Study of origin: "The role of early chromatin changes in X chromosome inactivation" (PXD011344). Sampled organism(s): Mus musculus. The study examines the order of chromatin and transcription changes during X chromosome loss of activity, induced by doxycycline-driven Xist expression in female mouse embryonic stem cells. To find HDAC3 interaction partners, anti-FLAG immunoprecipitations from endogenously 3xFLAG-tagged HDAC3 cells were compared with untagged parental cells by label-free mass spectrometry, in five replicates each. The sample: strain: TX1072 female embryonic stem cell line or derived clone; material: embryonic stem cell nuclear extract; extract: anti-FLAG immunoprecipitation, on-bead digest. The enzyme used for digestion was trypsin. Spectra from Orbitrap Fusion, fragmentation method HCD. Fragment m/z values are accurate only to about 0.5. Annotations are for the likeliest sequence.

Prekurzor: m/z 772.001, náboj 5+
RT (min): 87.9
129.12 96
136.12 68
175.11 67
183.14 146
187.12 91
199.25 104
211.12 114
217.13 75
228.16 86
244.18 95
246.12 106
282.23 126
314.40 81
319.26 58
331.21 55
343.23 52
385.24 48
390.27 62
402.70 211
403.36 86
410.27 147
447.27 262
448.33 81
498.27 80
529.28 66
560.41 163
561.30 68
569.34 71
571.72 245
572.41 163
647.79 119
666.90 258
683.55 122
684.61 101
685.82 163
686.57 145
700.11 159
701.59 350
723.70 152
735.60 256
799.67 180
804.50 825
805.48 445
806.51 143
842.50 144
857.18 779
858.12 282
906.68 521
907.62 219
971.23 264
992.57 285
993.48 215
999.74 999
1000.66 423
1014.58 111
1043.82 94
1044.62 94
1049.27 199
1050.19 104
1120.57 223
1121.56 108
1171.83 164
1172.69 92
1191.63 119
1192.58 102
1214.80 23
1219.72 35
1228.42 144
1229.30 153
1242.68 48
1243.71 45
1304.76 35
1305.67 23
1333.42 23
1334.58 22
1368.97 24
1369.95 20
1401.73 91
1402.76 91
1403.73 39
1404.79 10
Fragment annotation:
* 175.11 = y1 +R
* 319.26 = y3 +GS
* 390.27 = y4 +A
* 447.27 = y5 +G
* 560.41 = y6 +L
* 804.50 = y8 +PF
* 992.57 = y10 +ST
* 1191.63 = y12 +AQ
* 1304.76 = y13 +L
* 1401.73 = y14 +P
* 701.59 = y14++
* 529.28 = b4
* 1242.68 = b10
* 685.82 = b12++ +GA
* 735.60 = b13++ +V
* 799.67 = b14++ +Q
* 857.18 = b15++ +D
* 906.68 = b16++ +V
* 971.23 = b17++ +E
* 999.74 = b18++ +G
* 666.90 = b18+++
* 1049.27 = b19++ +V
* 723.70 = b20+++ +A
* 1171.83 = b22++ +AC
* 1228.42 = b23++ +L
* 1333.42 = b25++ +PL
* 1368.97 = b26++ +A
* 244.18 = y2-H2O
* 448.33 = y5 13C
* 561.30 = y6 13C
* 805.48 = y8 13C
* 993.48 = y10 13C
* 1192.58 = y12 13C
* 1305.67 = y13 13C
* 1402.76 = y14 13C
Interpretation: KREDQKETVQGAVQDVEGVAACLPLAQSTPFLGAGSR [0.99]
Modified residues: none | Molecular formula: C164H271N49O56S | Calculated mass: 3854.9585 Da | Cleavages seen: 23 of 36 | Neutral mass: 3854.969 Da